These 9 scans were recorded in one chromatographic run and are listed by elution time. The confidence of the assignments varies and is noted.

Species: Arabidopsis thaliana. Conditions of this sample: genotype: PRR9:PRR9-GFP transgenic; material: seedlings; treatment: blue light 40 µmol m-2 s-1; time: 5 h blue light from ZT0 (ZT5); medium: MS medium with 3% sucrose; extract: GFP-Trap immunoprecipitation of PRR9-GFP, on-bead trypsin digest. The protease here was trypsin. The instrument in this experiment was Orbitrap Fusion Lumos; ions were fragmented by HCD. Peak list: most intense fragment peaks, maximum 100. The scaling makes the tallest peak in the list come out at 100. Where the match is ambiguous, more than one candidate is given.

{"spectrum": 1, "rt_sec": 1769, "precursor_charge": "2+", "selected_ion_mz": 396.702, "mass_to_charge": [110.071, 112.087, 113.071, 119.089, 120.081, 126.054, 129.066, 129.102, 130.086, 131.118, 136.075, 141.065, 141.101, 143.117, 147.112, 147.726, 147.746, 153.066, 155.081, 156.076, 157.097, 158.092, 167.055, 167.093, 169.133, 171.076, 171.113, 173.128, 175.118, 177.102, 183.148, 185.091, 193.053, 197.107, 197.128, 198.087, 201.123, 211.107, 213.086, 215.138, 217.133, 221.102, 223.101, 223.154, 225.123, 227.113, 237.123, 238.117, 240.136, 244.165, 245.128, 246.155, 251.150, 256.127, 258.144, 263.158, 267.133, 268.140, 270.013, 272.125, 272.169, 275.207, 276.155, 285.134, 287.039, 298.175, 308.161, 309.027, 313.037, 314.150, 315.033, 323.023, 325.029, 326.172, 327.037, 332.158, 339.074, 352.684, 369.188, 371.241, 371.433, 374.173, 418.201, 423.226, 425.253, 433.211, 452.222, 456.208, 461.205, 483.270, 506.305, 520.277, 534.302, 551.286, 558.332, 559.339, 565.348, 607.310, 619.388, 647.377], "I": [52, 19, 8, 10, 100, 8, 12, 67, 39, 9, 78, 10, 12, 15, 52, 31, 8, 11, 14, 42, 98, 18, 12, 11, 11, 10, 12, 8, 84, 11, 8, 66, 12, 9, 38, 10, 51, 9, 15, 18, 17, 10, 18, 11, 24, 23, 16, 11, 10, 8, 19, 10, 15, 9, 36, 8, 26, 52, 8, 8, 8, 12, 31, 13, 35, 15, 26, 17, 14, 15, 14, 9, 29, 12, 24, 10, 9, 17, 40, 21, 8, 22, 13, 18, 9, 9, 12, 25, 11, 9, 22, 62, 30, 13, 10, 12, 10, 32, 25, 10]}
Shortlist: {"SPSPFEK selected as M+1": "99%"}
Matched intensity: 31%
What each peak is: 120.081 imm. F; 129.102 y(1)-H2O; 130.086 y(1)-NH3; 147.112 y(1); 157.097 a(2); 185.091 b(2); 258.144 y(2)-H2O; 272.125 b(3); 276.155 y(2); 314.150 internal SPF-H2O; 332.158 internal SPF; 352.684 y(6)++; 374.173 internal PFE; 423.226 y(3); 461.205 internal SPFE; 520.277 y(4); 607.310 y(5)

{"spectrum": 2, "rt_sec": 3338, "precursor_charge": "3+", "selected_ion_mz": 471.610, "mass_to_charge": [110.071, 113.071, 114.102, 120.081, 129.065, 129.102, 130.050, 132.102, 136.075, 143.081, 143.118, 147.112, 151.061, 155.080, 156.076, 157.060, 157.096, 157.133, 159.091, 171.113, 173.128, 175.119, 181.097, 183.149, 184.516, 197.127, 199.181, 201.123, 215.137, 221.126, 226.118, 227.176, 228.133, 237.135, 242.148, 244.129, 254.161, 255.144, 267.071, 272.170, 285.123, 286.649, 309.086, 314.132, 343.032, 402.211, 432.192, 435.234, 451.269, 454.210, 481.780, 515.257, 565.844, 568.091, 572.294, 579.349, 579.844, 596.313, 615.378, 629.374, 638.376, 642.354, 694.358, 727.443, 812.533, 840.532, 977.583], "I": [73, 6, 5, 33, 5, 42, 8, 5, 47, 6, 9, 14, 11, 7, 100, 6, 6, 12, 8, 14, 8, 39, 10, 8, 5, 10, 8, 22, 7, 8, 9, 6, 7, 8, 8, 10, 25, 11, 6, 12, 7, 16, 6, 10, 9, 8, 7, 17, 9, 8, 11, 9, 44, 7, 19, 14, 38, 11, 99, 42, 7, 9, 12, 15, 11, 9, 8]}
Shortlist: {"RILISGSIHYPR selected as M+1": "45%", "RILLSGSIHYPR selected as M+1": "20%", "something else": "35%"}
The I/L forms fit the peaks equally well.
What each peak is (first sequence): 110.071 imm. H; 136.075 imm. Y; 175.119 y(1); 254.161 y(2)-H2O; 255.144 y(2)-NH3; 272.170 y(2); 286.649 y(4)++; 435.234 y(3); 572.294 y(4); 727.443 b(7); 812.533 a(8); 840.532 b(8); 977.583 b(9)

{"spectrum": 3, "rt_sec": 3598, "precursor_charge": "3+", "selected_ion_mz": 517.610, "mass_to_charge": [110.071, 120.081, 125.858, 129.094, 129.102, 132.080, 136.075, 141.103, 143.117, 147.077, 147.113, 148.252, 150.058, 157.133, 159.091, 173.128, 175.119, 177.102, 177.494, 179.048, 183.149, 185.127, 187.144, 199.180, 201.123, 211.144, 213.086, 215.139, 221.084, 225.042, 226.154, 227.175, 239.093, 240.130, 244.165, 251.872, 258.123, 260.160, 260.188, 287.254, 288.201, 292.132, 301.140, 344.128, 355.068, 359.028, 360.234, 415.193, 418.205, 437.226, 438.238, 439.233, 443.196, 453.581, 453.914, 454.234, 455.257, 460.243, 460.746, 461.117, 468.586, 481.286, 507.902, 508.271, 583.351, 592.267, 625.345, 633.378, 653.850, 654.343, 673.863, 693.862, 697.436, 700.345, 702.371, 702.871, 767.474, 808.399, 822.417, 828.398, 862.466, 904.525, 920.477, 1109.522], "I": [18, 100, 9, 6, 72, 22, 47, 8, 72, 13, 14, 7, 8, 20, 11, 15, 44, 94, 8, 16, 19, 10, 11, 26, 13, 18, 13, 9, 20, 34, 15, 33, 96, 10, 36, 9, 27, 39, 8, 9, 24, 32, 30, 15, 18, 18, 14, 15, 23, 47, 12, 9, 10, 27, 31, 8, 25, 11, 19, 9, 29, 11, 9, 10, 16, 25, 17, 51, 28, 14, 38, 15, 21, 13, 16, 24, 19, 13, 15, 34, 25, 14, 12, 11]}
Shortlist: {"(+57.02)-FPDMVHALKPNPK": "50%", "FPDMVH(+57.02)ALKPNPK": "20%", "something else": "30%"}
Too few site-determining ions to place the modification firmly.
What each peak is (first sequence): 110.071 imm. H; 120.081 imm. F; 129.102 y(1)-H2O; 147.113 y(1); 177.102 a(1); 226.154 y(2)-H2O; 244.165 y(2); 344.128 internal PDM; 438.238 y(4)-NH3; 443.196 internal PDMV; 455.257 y(4); 583.351 y(5); 625.345 y(11)++; 654.343 b(11)++; 673.863 y(12)++; 693.862 b(12)-H2O++; 702.871 b(12)++; 767.474 y(7); 904.525 y(8)

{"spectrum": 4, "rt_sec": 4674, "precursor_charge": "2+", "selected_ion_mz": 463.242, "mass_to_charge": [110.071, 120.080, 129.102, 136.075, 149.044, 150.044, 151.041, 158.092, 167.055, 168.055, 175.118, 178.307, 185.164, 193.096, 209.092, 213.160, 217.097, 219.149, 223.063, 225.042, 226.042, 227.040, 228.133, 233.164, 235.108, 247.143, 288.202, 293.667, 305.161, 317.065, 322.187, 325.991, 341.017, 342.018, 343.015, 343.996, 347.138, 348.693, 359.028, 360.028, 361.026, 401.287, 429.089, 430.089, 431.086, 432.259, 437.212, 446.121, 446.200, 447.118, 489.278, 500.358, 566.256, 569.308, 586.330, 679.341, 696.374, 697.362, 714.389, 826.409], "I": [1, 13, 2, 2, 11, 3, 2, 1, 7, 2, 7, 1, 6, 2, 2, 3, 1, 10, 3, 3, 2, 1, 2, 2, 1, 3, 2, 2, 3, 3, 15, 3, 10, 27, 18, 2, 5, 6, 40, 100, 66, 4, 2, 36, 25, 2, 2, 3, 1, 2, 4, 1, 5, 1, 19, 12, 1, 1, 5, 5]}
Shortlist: {"VFLEDFR": "90%"}
Matched intensity: 14%
What each peak is: 120.080 imm. F; 158.092 y(1)-NH3; 175.118 y(1); 219.149 a(2); 247.143 b(2); 305.161 y(2)-NH3; 322.187 y(2); 437.212 y(3); 566.256 y(4); 679.341 y(5); 826.409 y(6)

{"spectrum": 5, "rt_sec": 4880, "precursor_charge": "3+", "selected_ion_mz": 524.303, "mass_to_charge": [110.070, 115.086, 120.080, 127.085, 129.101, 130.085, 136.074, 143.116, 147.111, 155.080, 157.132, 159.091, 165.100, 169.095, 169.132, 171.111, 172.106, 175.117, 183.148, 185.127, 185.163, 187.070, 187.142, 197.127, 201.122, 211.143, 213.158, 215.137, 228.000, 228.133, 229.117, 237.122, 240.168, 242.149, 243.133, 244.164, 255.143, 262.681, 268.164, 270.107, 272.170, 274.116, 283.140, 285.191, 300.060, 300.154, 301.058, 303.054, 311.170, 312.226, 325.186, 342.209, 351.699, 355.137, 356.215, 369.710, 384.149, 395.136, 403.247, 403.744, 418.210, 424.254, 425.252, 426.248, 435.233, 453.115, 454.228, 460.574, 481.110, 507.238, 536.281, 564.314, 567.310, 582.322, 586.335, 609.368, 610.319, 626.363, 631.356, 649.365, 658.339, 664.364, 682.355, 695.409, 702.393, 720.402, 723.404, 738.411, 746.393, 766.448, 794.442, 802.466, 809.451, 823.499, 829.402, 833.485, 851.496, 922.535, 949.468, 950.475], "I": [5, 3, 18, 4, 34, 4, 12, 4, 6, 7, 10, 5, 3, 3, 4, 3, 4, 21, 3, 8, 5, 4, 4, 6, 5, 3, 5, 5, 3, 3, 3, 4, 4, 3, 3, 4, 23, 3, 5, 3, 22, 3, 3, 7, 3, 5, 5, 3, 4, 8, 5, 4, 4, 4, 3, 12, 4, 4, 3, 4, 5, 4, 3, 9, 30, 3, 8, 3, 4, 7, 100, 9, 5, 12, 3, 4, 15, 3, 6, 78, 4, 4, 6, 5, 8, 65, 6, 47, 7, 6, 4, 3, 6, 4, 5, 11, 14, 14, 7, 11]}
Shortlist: {"(+57.02)-VKGPLGELALTYPR": "60%", "something else": "40%"}
What each peak is: 127.085 internal GP-CO; 129.101 a(1); 136.074 imm. Y; 143.116 internal LG-CO; 155.080 internal GP; 157.132 internal LA-CO; 171.111 internal LG; 175.117 y(1); 183.148 internal PL-CO; 185.127 internal LA; 187.070 internal GE; 187.142 internal LT-CO; 197.127 internal LT-H2O; 211.143 internal PL; 215.137 internal LT; 243.133 internal EL; 255.143 y(2)-NH3; 268.164 b(2)-NH3; 272.170 y(2); 285.191 b(2); 300.154 internal LGE; 325.186 y(5)++; 342.209 b(3); 351.699 y(6)-H2O++; 369.710 b(7)++; 418.210 y(3)-NH3; 426.248 b(8)++; 435.233 y(3); 536.281 y(4); 609.368 b(6); 631.356 y(5)-H2O; 649.365 y(5); 702.393 y(6)-H2O; 720.402 y(6); 738.411 b(7); 823.499 a(8); 833.485 y(7); 851.496 b(8); 922.535 b(9)

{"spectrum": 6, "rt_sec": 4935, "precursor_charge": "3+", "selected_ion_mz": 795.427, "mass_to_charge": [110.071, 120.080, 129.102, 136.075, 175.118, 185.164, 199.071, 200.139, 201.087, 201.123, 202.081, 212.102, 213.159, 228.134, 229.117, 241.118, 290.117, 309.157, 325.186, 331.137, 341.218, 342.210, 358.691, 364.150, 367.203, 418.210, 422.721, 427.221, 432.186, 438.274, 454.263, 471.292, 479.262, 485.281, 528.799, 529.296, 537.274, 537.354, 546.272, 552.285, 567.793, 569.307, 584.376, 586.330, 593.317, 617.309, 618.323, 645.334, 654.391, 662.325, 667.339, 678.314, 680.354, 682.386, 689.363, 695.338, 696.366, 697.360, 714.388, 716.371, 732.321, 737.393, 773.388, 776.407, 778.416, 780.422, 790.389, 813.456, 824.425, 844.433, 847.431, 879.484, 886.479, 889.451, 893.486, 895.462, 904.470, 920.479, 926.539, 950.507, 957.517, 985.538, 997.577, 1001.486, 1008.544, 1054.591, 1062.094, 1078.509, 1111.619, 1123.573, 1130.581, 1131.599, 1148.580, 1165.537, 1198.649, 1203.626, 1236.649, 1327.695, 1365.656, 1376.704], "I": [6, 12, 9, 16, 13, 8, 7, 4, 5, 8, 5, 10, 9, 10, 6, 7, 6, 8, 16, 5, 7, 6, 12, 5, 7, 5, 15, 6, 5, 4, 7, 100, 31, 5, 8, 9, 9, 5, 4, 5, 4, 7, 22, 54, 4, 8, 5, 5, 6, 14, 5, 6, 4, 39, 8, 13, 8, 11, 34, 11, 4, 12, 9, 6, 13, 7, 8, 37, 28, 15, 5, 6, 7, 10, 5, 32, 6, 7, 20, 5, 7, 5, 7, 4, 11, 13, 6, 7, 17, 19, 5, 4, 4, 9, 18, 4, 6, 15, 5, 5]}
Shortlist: {"(+57.02)-KGVSGPVPNGPTLDIASSLYQAR": "25%", "something else": "75%"}
What each peak is: 136.075 imm. Y; 175.118 y(1); 325.186 b(3)-NH3; 342.210 b(3); 427.221 internal PTLD; 537.274 y(4); 654.391 a(7); 680.354 b(14)-NH3++; 682.386 b(7); 737.393 y(6); 824.425 y(7); 893.486 b(9); 895.462 y(8); 950.507 b(10); 1008.544 y(9); 1123.573 y(10); 1130.581 b(12)-H2O; 1236.649 y(11); 1376.704 b(14)

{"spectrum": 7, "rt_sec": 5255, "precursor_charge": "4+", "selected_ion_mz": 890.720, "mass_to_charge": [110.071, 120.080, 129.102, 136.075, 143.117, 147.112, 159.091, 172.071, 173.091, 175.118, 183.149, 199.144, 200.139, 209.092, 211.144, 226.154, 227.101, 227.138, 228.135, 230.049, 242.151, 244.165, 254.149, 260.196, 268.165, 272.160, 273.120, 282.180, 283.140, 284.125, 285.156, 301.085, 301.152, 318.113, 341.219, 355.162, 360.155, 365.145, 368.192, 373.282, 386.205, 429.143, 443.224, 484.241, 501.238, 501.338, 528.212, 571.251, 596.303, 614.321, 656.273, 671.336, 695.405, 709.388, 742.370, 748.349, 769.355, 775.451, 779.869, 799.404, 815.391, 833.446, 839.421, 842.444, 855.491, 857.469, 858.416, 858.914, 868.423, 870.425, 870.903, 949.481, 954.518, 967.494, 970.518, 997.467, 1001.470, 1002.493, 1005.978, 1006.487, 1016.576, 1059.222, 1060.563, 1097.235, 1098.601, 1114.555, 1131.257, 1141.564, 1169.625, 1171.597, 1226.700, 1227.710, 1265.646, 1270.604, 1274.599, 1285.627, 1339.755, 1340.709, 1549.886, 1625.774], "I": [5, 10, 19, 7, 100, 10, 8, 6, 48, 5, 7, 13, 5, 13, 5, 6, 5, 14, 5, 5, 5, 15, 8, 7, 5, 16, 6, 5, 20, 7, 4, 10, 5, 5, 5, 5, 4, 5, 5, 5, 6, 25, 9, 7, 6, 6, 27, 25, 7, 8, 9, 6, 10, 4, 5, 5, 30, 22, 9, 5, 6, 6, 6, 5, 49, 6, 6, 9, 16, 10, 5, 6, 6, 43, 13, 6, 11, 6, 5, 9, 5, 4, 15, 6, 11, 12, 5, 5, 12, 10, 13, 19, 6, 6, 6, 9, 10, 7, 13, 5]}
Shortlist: {"(+57.02)-ITNGLDFEDKLHPGGPFDPLGLAKDPEQGALLK": "35%", "something else": "65%"}
What each peak is: 110.071 imm. H; 120.080 imm. F; 129.102 y(1)-H2O; 143.117 a(1); 147.112 y(1); 242.151 internal GLA; 244.165 a(2); 254.149 b(2)-H2O; 260.196 y(2); 268.165 internal PLG; 272.160 b(2); 273.120 internal TNG; 285.156 internal NGL; 355.162 internal PEQ; 360.155 internal PFD; 368.192 b(3)-H2O; 373.282 y(3); 386.205 b(3); 443.224 b(4); 501.338 y(5); 571.251 internal PGGPFD; 596.303 internal PEQGAL; 671.336 b(6); 775.451 y(15)++; 855.491 y(8); 970.518 y(9); 997.467 b(18)-NH3++; 1005.978 b(18)++; 1006.487 b(18)++ isotope; 1060.563 y(21)++; 1098.601 y(10); 1285.627 b(11)-H2O; 1339.755 y(13); 1549.886 y(15)

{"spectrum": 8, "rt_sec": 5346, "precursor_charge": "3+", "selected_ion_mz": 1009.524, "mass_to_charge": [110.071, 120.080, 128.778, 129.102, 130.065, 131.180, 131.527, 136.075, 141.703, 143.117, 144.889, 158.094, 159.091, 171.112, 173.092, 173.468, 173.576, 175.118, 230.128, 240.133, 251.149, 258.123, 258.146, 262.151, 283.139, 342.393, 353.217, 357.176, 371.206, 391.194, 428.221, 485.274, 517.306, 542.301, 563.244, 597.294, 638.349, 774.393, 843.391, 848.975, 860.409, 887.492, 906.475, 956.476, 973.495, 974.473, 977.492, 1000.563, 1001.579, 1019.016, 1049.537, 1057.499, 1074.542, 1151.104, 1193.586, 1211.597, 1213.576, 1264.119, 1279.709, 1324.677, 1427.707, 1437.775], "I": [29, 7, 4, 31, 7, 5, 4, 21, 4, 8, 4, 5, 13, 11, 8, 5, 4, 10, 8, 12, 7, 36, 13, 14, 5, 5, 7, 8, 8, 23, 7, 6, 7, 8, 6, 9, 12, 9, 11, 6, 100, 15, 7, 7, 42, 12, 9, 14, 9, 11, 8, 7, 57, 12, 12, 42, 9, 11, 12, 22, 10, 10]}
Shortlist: {"AVSLKPC(+57.02)YEGGINGGEIAAHILQETAIGR selected as M+2": "45%", "AVSLKPC(+57.02)YEGGIN(+0.98)GGEIAAHILQETAIGR selected as M+1": "40%"}
The extra dalton could be deamidation or an isotope peak.
What each peak is (first sequence): 110.071 imm. H; 136.075 imm. Y; 143.117 a(2); 158.094 y(1)-NH3; 171.112 b(2); 175.118 y(1); 240.133 b(3)-H2O; 258.146 b(3); 353.217 b(4)-H2O; 357.176 internal EGGI; 517.306 y(5); 887.492 y(8); 1000.563 y(9); 1279.709 y(12); 1427.707 y(27)++

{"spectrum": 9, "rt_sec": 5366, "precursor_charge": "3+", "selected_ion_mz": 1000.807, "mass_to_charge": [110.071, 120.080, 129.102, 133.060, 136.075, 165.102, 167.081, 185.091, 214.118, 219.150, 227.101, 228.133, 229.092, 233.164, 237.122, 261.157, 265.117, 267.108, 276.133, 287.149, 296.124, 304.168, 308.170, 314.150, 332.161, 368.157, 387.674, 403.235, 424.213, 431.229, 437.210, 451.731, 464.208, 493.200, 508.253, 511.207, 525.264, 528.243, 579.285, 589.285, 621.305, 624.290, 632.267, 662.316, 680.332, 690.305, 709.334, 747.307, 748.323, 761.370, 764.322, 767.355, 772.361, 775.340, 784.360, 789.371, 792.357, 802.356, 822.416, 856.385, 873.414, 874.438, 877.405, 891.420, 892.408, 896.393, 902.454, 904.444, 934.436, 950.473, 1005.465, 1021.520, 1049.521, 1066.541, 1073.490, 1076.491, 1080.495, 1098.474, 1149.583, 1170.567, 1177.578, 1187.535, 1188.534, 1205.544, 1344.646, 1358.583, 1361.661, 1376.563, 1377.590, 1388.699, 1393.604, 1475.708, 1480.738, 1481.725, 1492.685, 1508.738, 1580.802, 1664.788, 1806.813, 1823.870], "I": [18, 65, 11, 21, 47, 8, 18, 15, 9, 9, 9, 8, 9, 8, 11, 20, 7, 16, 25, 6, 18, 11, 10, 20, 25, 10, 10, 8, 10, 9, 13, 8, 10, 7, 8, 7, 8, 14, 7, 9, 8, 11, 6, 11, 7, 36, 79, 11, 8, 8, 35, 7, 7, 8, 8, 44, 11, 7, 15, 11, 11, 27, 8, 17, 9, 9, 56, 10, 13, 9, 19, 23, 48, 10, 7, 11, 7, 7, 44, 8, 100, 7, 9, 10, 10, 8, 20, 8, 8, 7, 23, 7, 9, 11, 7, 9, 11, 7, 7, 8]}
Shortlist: {"FRC(+57.02)PEVLFQPSFVGMEAAGIHETTYN": "99%"}
Matched intensity: 63%
What each peak is: 110.071 imm. H; 120.080 imm. F; 133.060 y(1); 136.075 imm. Y; 167.081 internal PS-H2O; 185.091 internal PS; 227.101 internal PE; 233.164 internal LF-CO; 237.122 internal TY-CO; 261.157 internal LF; 265.117 internal TY; 267.108 internal HE; 276.133 internal FQ; 287.149 b(2)-NH3; 296.124 y(2); 304.168 internal FVG; 308.170 internal GIH; 314.150 internal PSF-H2O; 332.161 internal PSF; 368.157 internal HET; 431.229 internal PSFV; 451.731 b(7)++; 464.208 b(3); 525.264 b(8)++; 589.285 b(9)++; 690.305 b(5); 761.370 a(6); 764.322 y(6); 789.371 b(6); 877.405 y(7); 902.454 b(7); 934.436 y(8); 1005.465 y(9); 1049.521 b(8); 1076.491 y(10); 1149.583 a(9); 1177.578 b(9); 1187.535 y(11)-H2O; 1188.534 y(11)-H2O isotope; 1205.544 y(11); 1344.646 b(11)-NH3; 1361.661 b(11); 1376.563 y(13)-NH3; 1393.604 y(13); 1480.738 a(12); 1492.685 y(14); 1508.738 b(12); 1806.813 y(17)-NH3